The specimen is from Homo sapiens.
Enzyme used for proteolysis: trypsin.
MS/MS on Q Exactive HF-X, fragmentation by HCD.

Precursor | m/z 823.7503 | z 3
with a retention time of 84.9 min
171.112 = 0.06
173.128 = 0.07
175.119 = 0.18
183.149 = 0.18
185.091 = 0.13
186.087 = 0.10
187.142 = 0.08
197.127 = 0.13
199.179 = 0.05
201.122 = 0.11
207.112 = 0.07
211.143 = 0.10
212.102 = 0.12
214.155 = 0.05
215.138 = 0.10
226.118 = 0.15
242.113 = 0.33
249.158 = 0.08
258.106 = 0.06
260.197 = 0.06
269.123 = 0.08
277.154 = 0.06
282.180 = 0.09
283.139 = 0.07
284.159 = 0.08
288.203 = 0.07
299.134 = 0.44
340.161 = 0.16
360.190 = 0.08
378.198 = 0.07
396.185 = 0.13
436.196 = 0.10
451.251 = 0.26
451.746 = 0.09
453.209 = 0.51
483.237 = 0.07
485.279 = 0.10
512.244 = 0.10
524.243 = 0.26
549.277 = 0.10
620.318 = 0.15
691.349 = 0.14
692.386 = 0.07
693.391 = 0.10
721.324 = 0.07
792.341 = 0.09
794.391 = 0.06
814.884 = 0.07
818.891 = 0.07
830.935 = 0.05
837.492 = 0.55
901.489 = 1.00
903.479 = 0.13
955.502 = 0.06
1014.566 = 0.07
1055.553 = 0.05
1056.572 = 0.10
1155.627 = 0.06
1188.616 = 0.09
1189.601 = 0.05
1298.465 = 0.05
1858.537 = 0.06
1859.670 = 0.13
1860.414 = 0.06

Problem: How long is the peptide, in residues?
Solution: Peptide length = 27 residues.

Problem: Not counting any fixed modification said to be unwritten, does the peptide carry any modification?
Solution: Yes, the peptide has acetylation on the N-terminus and oxidation on M26.

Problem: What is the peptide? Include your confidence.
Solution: (+42.01)-AAGGPGAGSAAPVSSTSSLPLAALNM(+15.99)R (firm, 99%)

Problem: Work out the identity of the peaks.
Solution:
- 175.119: y1 +R
- 436.196: y3 +NM(+15.99)
- 549.277: y4 +L
- 620.318: y5 +A
- 691.349: y6 +A
- 901.489: y8 +PL
- 451.251: y8++
- 1014.566: y9 +L
- 185.091: b2 +(+42.01)-AA
- 242.113: b3 +G
- 299.134: b4 +G
- 396.185: b5 +P
- 453.209: b6 +G
- 524.243: b7 +A
- 485.279: y4-CH4SO
- 837.492: y8-CH4SO
- 721.324: b10-H2O
- 173.128: int(SL-CO)
- 183.149: int(LP-CO)
- 186.087: int(AGG)
- 197.127: int(PV)
- 201.122: int(SL)
- 211.143: int(LP)
- 212.102: int(GGP)
- 226.118: int(PGA)
- 269.123: int(GGPG)
- 282.180: int(PLA)
- 283.139: int(AGGP)
- 284.159: int(PVS)

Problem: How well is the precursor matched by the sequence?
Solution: The computed m/z is 823.7516; the error is therefore -1.6 ppm.

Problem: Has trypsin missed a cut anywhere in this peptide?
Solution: None were missed.

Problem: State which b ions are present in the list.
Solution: b2, b3, b4, b5, b6 and b7.

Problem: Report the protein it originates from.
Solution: Myeloid differentiation primary response protein MyD88 (MYD88, Q99836), residues 2 to 28.